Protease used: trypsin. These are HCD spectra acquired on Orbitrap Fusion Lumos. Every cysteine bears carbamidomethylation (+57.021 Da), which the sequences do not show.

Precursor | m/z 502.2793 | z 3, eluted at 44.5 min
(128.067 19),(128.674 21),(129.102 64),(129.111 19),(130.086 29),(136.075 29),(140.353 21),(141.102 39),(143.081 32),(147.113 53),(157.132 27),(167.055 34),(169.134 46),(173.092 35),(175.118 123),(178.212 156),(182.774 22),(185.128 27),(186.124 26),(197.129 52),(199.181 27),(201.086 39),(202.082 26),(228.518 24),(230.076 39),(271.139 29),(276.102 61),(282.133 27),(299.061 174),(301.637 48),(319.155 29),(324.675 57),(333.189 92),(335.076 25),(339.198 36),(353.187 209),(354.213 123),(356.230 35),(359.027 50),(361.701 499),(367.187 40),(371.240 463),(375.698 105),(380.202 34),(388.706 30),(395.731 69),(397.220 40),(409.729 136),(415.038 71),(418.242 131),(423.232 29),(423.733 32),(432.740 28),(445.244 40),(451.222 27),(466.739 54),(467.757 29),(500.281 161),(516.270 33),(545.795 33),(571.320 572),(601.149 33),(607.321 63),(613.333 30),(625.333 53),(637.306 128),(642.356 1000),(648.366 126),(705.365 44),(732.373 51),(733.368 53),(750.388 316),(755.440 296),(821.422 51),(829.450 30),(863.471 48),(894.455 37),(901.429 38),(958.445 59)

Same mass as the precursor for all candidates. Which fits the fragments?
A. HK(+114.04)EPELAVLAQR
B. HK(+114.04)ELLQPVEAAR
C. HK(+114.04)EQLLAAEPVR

Answer: C, HK(+114.04)EQLLAAEPVR. How many b and y ions match? 2 for A, 4 for B and 14 for C.

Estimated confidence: almost certain, 99%
Labelled peaks: 143.081: internal AA, 157.132: internal LA-CO, 169.134: internal PV-CO, 173.092: internal AE-CO, 175.118: y1, 185.128: internal LA, 186.124: y3^2, 197.129: internal PV, 201.086: internal AE, 319.155: b4^2, 354.213: y3-NH3, 367.187: b5-NH3^2, 371.240: y3, 375.698: b5^2, 380.202: b2, 423.232: b6-H2O^2, 467.757: b7^2, 500.281: y4, 571.320: y5, 607.321: b10-H2O^2, 613.333: internal K(+114.04)EQL, 625.333: y6-NH3, 637.306: b4, 642.356: y6, 732.373: b5-H2O, 733.368: b5-NH3, 750.388: b5, 755.440: y7, 863.471: b6